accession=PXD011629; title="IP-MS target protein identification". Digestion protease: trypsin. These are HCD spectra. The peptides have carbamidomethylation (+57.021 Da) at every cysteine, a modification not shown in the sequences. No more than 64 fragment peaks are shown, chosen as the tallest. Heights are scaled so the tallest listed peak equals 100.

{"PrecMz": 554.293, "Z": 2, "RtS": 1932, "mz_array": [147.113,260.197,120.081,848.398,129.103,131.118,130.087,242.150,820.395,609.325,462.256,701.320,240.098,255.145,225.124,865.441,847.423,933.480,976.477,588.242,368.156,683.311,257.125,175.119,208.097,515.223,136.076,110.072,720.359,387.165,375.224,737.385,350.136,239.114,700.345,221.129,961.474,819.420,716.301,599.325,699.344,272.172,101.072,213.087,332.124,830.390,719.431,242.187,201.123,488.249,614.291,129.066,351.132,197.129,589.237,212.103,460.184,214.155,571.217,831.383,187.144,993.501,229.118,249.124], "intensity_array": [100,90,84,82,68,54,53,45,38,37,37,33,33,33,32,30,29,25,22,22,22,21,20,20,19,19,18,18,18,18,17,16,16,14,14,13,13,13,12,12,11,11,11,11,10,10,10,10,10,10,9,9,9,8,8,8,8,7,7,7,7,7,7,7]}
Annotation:
147.113 y1
260.197 y2
515.223 b4
614.291 b5
701.320 b6
848.398 b7
961.474 b8
129.103 y1-H2O
130.087 y1-NH3
242.187 y2-H2O
819.420 y7-H2O
683.311 b6-H2O
830.390 b7-H2O
820.395 a7
933.480 a8
120.081 immonium F
Candidate: NRDEVSFIK
Estimated probability: 90%
Not ruled out: -
Modifications: none
Molecular formula: C48H78N14O16
Intensity explained: 45%
Cleavages seen: 5 of 8
Protein: U11/U12 small nuclear ribonucleoprotein 25 kDa protein (SNRNP25, Q9BV90)
Organism: Homo sapiens
Neutral mass: 1106.571 Da
Residues the ladder does not order: N1-E4
Apparently also in the isolation window: IQQQFSDLK (2+), giving b2 242.150, y3 375.224, y4 462.256, y5 609.325, y6 737.385, y7 865.441, y8 993.501